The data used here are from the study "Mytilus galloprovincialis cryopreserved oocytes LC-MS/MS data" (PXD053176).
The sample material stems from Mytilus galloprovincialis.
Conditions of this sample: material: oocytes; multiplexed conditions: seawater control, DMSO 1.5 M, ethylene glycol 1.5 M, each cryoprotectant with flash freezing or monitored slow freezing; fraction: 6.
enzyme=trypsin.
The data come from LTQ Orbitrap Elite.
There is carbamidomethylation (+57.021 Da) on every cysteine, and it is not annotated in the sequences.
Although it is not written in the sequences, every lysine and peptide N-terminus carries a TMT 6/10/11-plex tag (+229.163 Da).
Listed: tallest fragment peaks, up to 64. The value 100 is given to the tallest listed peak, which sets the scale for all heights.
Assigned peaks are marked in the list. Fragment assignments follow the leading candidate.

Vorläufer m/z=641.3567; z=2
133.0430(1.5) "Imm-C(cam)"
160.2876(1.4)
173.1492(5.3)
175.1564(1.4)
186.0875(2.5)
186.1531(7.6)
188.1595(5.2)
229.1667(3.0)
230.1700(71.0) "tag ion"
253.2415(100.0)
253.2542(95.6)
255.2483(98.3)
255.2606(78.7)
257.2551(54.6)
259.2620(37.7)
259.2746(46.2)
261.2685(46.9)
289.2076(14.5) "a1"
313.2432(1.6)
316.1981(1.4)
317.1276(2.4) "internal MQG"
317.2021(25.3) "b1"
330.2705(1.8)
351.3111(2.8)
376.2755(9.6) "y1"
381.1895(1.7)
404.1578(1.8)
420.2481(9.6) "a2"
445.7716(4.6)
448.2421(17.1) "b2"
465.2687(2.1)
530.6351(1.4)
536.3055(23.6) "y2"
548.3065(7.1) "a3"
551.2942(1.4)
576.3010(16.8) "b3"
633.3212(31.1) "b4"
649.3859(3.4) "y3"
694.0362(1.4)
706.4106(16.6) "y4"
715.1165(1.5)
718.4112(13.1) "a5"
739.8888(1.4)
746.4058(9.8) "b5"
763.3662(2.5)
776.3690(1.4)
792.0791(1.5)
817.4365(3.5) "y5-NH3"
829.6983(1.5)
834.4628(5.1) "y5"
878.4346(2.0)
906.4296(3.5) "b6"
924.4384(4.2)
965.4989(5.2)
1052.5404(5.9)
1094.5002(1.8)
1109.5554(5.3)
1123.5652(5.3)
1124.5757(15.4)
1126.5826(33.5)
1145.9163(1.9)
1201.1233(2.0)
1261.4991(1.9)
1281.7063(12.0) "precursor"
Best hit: SMQGICK
Estimated confidence: 99%
Competing matches: none in contention
PTMs: only the fixed ones; Error: +0.1 ppm; Backbone bonds with an ion: 6 of 6; Measured neutral mass: 1280.699 Da; Residues whose order the peaks leave open: none